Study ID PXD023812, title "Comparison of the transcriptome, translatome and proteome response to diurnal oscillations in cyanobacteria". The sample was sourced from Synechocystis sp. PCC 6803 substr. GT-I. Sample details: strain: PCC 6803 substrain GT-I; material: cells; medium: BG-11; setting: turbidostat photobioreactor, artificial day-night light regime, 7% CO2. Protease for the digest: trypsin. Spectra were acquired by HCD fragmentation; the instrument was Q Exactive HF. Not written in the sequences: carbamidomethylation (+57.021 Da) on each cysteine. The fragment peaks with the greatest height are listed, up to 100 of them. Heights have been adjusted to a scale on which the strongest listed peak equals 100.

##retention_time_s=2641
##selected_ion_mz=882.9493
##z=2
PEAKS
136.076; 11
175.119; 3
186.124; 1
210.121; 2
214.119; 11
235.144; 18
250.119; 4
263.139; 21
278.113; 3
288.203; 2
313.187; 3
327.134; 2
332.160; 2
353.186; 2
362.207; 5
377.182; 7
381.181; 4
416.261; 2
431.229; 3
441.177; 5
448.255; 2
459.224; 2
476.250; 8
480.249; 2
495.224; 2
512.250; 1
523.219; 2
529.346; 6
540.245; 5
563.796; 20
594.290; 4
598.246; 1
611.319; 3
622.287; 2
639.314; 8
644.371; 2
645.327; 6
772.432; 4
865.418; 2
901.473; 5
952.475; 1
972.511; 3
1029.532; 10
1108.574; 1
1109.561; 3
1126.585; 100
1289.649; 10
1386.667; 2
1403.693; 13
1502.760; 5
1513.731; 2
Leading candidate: YVVNYPGAEQDLQIR - high
Modified residues: none
Chemical formula: C79H121N21O25
Monoisotopic mass: 1763.8842 Da
Error: -0.1 ppm
Bond coverage: 13 of 14
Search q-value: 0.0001
Protein match: Slr6012 protein (slr6012, Q6YRT3)
Taxon: Synechocystis sp.
Order not fixed by the main ion series: Y1-V2
Ion assignments:
- 136.076: immonium Y
- 175.119: y1
- 186.124: int. VN-CO
- 214.119: int. VN
- 235.144: a2
- 250.119: int. NY-CO
- 263.139: b2
- 278.113: int. NY
- 288.203: y2
- 313.187: int. VVN
- 362.207: b3
- 377.182: int. VNY
- 416.261: y3
- 448.255: a4
- 459.224: b4-NH3
- 476.250: b4
- 529.346: y4
- 563.796: y10^2
- 598.246: int. PGAEQD
- 611.319: a5
- 622.287: b5-NH3
- 639.314: b5
- 644.371: y5
- 645.327: y11^2
- 772.432: y6
- 901.473: y7
- 972.511: y8
- 1029.532: y9
- 1108.574: y10-H2O
- 1109.561: y10-NH3
- 1126.585: y10
- 1289.649: y11
- 1386.667: y12-NH3
- 1403.693: y12
- 1502.760: y13